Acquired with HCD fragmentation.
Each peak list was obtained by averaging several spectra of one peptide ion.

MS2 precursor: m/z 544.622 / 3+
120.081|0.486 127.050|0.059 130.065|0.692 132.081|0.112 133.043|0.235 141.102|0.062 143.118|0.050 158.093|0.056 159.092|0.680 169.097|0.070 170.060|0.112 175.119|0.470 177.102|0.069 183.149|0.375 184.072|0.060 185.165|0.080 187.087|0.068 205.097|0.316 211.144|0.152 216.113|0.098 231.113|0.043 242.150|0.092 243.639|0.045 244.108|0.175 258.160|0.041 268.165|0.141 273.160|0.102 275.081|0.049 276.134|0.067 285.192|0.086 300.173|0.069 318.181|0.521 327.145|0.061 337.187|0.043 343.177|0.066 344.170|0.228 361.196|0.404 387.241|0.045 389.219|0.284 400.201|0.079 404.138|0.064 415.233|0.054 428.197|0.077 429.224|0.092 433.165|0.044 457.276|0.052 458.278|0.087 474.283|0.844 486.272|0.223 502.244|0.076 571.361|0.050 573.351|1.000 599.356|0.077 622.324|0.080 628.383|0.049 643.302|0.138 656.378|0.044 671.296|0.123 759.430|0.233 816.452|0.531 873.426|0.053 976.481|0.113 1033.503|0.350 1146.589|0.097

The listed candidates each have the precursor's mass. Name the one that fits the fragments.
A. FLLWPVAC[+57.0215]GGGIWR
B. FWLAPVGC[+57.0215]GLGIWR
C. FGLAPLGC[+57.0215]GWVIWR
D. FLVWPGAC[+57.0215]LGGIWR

C; FGLAPLGC[+57.0215]GWVIWR. Matched fragment ions of the b and y series: 3 for A, 3 for B, 17 for C and 3 for D.

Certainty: 0.99
Peak assignments: immonium F at 120.081, immonium C(cam) at 133.043, int(AP-CO) at 141.102, y1-NH3 at 158.093, immonium W at 159.092, int(AP) at 169.097, y1 at 175.119, a2 at 177.102, int(PL-CO) at 183.149, b2-H2O at 187.087, b2 at 205.097, int(PL) at 211.144, int(GW-CO) at 216.113, int(GLA) at 242.150, int(GW) at 244.108, int(PLG) at 268.165, int(GC[+57.0215]G) at 275.081, b3-H2O at 300.173, b3 at 318.181, int(GWV) at 343.177, y2-NH3 at 344.170, y2 at 361.196, b4 at 389.219, int(C[+57.0215]GW) at 404.138, int(PLGC[+57.0215]) at 428.197, a5 at 458.278, y3 at 474.283, b5 at 486.272, a6 at 571.361, y4 at 573.351, b6 at 599.356, y10++ at 622.324, a7 at 628.383, b7 at 656.378, int(PLGC[+57.0215]GW) at 671.296, y5 at 759.430, y6 at 816.452, b9 at 873.426, y7 at 976.481, y8 at 1033.503, y9 at 1146.589